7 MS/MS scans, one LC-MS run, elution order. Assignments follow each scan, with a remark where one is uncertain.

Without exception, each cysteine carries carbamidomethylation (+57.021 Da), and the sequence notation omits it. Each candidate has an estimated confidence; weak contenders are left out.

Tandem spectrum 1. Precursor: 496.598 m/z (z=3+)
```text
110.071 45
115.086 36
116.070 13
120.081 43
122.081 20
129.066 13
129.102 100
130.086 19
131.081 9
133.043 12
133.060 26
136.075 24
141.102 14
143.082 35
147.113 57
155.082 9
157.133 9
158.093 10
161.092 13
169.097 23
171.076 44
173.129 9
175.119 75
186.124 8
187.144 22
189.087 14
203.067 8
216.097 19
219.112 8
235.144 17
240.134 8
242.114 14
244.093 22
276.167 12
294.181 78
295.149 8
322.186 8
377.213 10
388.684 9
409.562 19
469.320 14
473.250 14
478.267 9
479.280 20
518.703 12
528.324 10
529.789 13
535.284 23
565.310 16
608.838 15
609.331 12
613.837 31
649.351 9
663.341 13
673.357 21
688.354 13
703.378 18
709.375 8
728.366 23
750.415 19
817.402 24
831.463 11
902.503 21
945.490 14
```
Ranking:
1) STAPALKECPQKR at M+2 (confidence 90%)
Modified residues: only the fixed ones
Peak labels:
```text
110.071 45 = ?
115.086 36 = ?
116.070 13 = ?
120.081 43 = ?
122.081 20 = ?
129.066 13 = ?
129.102 100 = ?
130.086 19 = ?
131.081 9 = ?
133.043 12 = imm(C(cam))
133.060 26 = ?
136.075 24 = ?
141.102 14 = ?
143.082 35 = ?
147.113 57 = ?
155.082 9 = ?
157.133 9 = ?
158.093 10 = y_1-NH3+
161.092 13 = a_2+
169.097 23 = ?
171.076 44 = b_2-H2O+
173.129 9 = ?
175.119 75 = y_1+
186.124 8 = ?
187.144 22 = ?
189.087 14 = b_2+
203.067 8 = ?
216.097 19 = ?
219.112 8 = ?
235.144 17 = ?
240.134 8 = int. APA
242.114 14 = b_3-H2O+
244.093 22 = ?
276.167 12 = ?
294.181 78 = ?
295.149 8 = ?
322.186 8 = ?
377.213 10 = ?
388.684 9 = ?
409.562 19 = y_10+++
469.320 14 = ?
473.250 14 = y_7++
478.267 9 = ?
479.280 20 = ?
518.703 12 = ?
528.324 10 = y_4+
529.789 13 = y_8++
535.284 23 = ?
565.310 16 = y_9++
608.838 15 = ?
609.331 12 = ?
613.837 31 = y_10++
649.351 9 = y_11++
663.341 13 = ?
673.357 21 = ?
688.354 13 = y_5+
703.378 18 = ?
709.375 8 = ?
728.366 23 = ?
750.415 19 = ?
817.402 24 = y_6+
831.463 11 = ?
902.503 21 = ?
945.490 14 = y_7+
```

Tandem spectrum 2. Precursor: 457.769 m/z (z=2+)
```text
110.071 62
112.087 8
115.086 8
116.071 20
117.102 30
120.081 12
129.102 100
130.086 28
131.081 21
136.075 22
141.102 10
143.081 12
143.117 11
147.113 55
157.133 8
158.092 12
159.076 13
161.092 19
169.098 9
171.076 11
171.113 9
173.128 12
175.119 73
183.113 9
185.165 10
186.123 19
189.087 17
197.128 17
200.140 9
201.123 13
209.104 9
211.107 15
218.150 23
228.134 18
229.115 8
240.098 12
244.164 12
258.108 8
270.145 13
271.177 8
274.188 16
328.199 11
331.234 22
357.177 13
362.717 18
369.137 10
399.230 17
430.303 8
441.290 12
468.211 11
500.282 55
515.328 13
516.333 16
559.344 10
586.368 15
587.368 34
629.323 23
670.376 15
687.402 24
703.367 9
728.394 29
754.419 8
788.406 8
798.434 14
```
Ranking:
1) VQQEVLAK (confidence 99%)
Modified residues: none
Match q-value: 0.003
Peak labels:
```text
110.071 62 = ?
112.087 8 = ?
115.086 8 = ?
116.071 20 = ?
117.102 30 = ?
120.081 12 = ?
129.102 100 = y_1-H2O+
130.086 28 = y_1-NH3+
131.081 21 = ?
136.075 22 = ?
141.102 10 = ?
143.081 12 = ?
143.117 11 = ?
147.113 55 = y_1+
157.133 8 = ?
158.092 12 = ?
159.076 13 = ?
161.092 19 = ?
169.098 9 = ?
171.076 11 = ?
171.113 9 = ?
173.128 12 = ?
175.119 73 = ?
183.113 9 = ?
185.165 10 = ?
186.123 19 = ?
189.087 17 = ?
197.128 17 = ?
200.140 9 = a_2+
201.123 13 = y_2-NH3+
209.104 9 = ?
211.107 15 = b_2-NH3+
218.150 23 = y_2+
228.134 18 = b_2+
229.115 8 = ?
240.098 12 = ?
244.164 12 = ?
258.108 8 = ?
270.145 13 = ?
271.177 8 = ?
274.188 16 = ?
328.199 11 = a_3+
331.234 22 = y_3+
357.177 13 = int. QEV
362.717 18 = ?
369.137 10 = ?
399.230 17 = y_7-H2O++
430.303 8 = y_4+
441.290 12 = ?
468.211 11 = b_4-NH3+
500.282 55 = ?
515.328 13 = ?
516.333 16 = ?
559.344 10 = y_5+
586.368 15 = ?
587.368 34 = ?
629.323 23 = ?
670.376 15 = y_6-NH3+
687.402 24 = y_6+
703.367 9 = ?
728.394 29 = ?
754.419 8 = ?
788.406 8 = ?
798.434 14 = y_7-NH3+
```

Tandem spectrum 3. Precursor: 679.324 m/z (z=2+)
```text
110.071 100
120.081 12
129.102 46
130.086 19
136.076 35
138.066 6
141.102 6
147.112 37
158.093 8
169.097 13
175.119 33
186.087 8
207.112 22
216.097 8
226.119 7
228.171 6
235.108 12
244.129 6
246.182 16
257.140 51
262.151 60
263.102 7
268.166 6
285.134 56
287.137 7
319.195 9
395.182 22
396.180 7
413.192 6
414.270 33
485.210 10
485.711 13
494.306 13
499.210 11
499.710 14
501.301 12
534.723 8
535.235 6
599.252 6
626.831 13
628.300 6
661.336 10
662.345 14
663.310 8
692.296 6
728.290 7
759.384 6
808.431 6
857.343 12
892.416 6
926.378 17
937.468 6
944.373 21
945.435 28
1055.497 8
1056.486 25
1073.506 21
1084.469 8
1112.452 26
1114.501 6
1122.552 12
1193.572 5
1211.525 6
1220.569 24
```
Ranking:
1) HFQGEEESPAVK (confidence 99%)
Modified residues: none
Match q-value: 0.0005
Peak labels:
```text
110.071 100 = imm(H)
120.081 12 = imm(F)
129.102 46 = y_1-H2O+
130.086 19 = y_1-NH3+
136.076 35 = ?
138.066 6 = ?
141.102 6 = int. PA-CO
147.112 37 = y_1+
158.093 8 = int. QG-CO
169.097 13 = int. PA
175.119 33 = ?
186.087 8 = int. QG
207.112 22 = ?
216.097 8 = ?
226.119 7 = ?
228.171 6 = y_2-H2O+
235.108 12 = ?
244.129 6 = ?
246.182 16 = y_2+
257.140 51 = a_2+
262.151 60 = ?
263.102 7 = ?
268.166 6 = int. PAV
285.134 56 = b_2+
287.137 7 = ?
319.195 9 = ?
395.182 22 = b_3-H2O+
396.180 7 = ?
413.192 6 = b_3+
414.270 33 = y_4+
485.210 10 = ?
485.711 13 = ?
494.306 13 = ?
499.210 11 = ?
499.710 14 = ?
501.301 12 = y_5+
534.723 8 = ?
535.235 6 = ?
599.252 6 = b_5+
626.831 13 = ?
628.300 6 = ?
661.336 10 = ?
662.345 14 = ?
663.310 8 = ?
692.296 6 = ?
728.290 7 = b_6+
759.384 6 = y_7+
808.431 6 = ?
857.343 12 = b_7+
892.416 6 = ?
926.378 17 = ?
937.468 6 = ?
944.373 21 = b_8+
945.435 28 = y_9+
1055.497 8 = y_10-H2O+
1056.486 25 = y_10-NH3+
1073.506 21 = y_10+
1084.469 8 = a_10+
1112.452 26 = b_10+
1114.501 6 = ?
1122.552 12 = ?
1193.572 5 = ?
1211.525 6 = b_11+
1220.569 24 = y_11+
```

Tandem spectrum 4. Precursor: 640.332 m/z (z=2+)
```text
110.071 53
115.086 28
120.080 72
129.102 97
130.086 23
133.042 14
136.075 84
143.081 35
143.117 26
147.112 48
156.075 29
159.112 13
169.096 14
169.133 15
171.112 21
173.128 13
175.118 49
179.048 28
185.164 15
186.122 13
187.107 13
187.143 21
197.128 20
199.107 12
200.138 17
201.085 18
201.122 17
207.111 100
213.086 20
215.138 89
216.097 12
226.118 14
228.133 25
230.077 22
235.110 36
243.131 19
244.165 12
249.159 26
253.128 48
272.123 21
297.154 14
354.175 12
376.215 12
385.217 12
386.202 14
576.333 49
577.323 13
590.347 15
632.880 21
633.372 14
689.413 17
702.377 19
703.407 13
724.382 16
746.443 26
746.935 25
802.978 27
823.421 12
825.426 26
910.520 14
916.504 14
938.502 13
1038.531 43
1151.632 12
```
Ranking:
1) SFETLDAIQQK (confidence 60%)
2) another sequence or form (confidence 40%)
Peak labels:
```text
110.071 53 = ?
115.086 28 = ?
120.080 72 = imm(F)
129.102 97 = y_1-H2O+
130.086 23 = y_1-NH3+
133.042 14 = ?
136.075 84 = ?
143.081 35 = ?
143.117 26 = ?
147.112 48 = y_1+
156.075 29 = ?
159.112 13 = ?
169.096 14 = ?
169.133 15 = ?
171.112 21 = ?
173.128 13 = ?
175.118 49 = ?
179.048 28 = ?
185.164 15 = ?
186.122 13 = ?
187.107 13 = ?
187.143 21 = ?
197.128 20 = ?
199.107 12 = ?
200.138 17 = ?
201.085 18 = ?
201.122 17 = ?
207.111 100 = a_2+
213.086 20 = ?
215.138 89 = ?
216.097 12 = ?
226.118 14 = ?
228.133 25 = ?
230.077 22 = ?
235.110 36 = b_2+
243.131 19 = ?
244.165 12 = ?
249.159 26 = ?
253.128 48 = ?
272.123 21 = ?
297.154 14 = ?
354.175 12 = ?
376.215 12 = ?
385.217 12 = y_3-H2O+
386.202 14 = y_3-NH3+
576.333 49 = ?
577.323 13 = ?
590.347 15 = ?
632.880 21 = ?
633.372 14 = ?
689.413 17 = ?
702.377 19 = y_6+
703.407 13 = ?
724.382 16 = ?
746.443 26 = ?
746.935 25 = ?
802.978 27 = ?
823.421 12 = ?
825.426 26 = ?
910.520 14 = ?
916.504 14 = y_8+
938.502 13 = ?
1038.531 43 = ?
1151.632 12 = ?
```

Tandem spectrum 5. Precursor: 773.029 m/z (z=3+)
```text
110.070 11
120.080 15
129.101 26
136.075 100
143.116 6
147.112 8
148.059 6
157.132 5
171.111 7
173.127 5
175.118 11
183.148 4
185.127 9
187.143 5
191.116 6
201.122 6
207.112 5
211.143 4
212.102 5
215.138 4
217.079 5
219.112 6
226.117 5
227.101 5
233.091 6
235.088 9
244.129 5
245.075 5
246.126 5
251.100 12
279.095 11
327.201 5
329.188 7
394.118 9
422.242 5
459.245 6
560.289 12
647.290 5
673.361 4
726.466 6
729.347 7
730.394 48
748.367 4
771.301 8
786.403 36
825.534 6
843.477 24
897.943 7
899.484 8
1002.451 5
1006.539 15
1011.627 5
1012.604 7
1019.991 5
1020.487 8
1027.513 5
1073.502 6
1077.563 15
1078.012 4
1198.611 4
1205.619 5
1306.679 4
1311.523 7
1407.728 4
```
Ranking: none found

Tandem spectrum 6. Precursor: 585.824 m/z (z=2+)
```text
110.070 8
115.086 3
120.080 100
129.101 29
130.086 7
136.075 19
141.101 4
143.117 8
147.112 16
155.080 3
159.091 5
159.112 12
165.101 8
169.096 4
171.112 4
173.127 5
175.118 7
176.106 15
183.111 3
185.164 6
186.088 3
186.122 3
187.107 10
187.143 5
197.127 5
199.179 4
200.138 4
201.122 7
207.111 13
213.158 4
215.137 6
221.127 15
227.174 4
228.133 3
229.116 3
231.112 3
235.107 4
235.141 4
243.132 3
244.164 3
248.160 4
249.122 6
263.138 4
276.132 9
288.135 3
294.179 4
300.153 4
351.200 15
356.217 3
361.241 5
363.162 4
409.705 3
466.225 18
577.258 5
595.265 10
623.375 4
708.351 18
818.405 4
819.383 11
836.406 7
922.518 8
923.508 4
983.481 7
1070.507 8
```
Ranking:
1) FTAQ[Deamidated]VYVLTK (confidence 70%)
2) another sequence or form (confidence 30%)
Peak labels:
```text
110.070 8 = ?
115.086 3 = ?
120.080 100 = imm(F)
129.101 29 = y_1-H2O+
130.086 7 = y_1-NH3+
136.075 19 = imm(Y)
141.101 4 = ?
143.117 8 = ?
147.112 16 = y_1+
155.080 3 = ?
159.091 5 = ?
159.112 12 = ?
165.101 8 = ?
169.096 4 = ?
171.112 4 = ?
173.127 5 = ?
175.118 7 = ?
176.106 15 = ?
183.111 3 = ?
185.164 6 = ?
186.088 3 = ?
186.122 3 = ?
187.107 10 = ?
187.143 5 = ?
197.127 5 = ?
199.179 4 = ?
200.138 4 = ?
201.122 7 = ?
207.111 13 = ?
213.158 4 = ?
215.137 6 = ?
221.127 15 = a_2+
227.174 4 = ?
228.133 3 = ?
229.116 3 = ?
231.112 3 = b_2-H2O+
235.107 4 = ?
235.141 4 = ?
243.132 3 = ?
244.164 3 = ?
248.160 4 = y_2+
249.122 6 = b_2+
263.138 4 = ?
276.132 9 = ?
288.135 3 = ?
294.179 4 = ?
300.153 4 = int. AQ[Deamidated]V
351.200 15 = ?
356.217 3 = ?
361.241 5 = y_3+
363.162 4 = ?
409.705 3 = ?
466.225 18 = ?
577.258 5 = ?
595.265 10 = ?
623.375 4 = y_5+
708.351 18 = ?
818.405 4 = ?
819.383 11 = ?
836.406 7 = ?
922.518 8 = y_8+
923.508 4 = ?
983.481 7 = ?
1070.507 8 = ?
```

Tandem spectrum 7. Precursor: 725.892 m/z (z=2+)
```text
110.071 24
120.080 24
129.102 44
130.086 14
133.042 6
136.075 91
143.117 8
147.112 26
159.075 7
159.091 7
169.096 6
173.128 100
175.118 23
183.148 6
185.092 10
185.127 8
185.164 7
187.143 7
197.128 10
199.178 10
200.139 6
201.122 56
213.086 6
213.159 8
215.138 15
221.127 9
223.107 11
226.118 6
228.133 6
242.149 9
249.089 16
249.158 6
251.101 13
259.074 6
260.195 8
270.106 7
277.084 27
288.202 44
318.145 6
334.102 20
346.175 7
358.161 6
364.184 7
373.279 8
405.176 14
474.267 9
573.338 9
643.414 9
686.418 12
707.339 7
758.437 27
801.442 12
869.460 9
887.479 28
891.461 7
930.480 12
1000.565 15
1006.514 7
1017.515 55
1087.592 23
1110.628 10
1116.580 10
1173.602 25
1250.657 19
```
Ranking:
1) TVYSLEN[Deamidated]GNVLLK (confidence 98%)
Modified residues: deamidation on N7
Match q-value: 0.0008
Peak labels:
```text
110.071 24 = ?
120.080 24 = ?
129.102 44 = y_1-H2O+
130.086 14 = y_1-NH3+
133.042 6 = ?
136.075 91 = imm(Y)
143.117 8 = ?
147.112 26 = y_1+
159.075 7 = ?
159.091 7 = ?
169.096 6 = ?
173.128 100 = a_2+
175.118 23 = ?
183.148 6 = ?
185.092 10 = ?
185.127 8 = ?
185.164 7 = int. VL-CO
187.143 7 = ?
197.128 10 = ?
199.178 10 = ?
200.139 6 = ?
201.122 56 = b_2+
213.086 6 = ?
213.159 8 = int. VL
215.138 15 = ?
221.127 9 = ?
223.107 11 = int. YS-CO
226.118 6 = ?
228.133 6 = ?
242.149 9 = ?
249.089 16 = ?
249.158 6 = ?
251.101 13 = int. YS
259.074 6 = ?
260.195 8 = y_2+
270.106 7 = ?
277.084 27 = ?
288.202 44 = ?
318.145 6 = ?
334.102 20 = ?
346.175 7 = b_3-H2O+
358.161 6 = int. LEN[Deamidated]
364.184 7 = b_3+
373.279 8 = y_3+
405.176 14 = ?
474.267 9 = ?
573.338 9 = ?
643.414 9 = y_6+
686.418 12 = ?
707.339 7 = ?
758.437 27 = y_7+
801.442 12 = ?
869.460 9 = y_8-H2O+
887.479 28 = y_8+
891.461 7 = ?
930.480 12 = ?
1000.565 15 = y_9+
1006.514 7 = ?
1017.515 55 = ?
1087.592 23 = y_10+
1110.628 10 = ?
1116.580 10 = ?
1173.602 25 = ?
1250.657 19 = y_11+
```

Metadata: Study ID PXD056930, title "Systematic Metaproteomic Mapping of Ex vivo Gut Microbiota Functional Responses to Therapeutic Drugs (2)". The peptides result from digestion with trypsin. The spectra come from Orbitrap Exploris 480, and fragmentation was by HCD.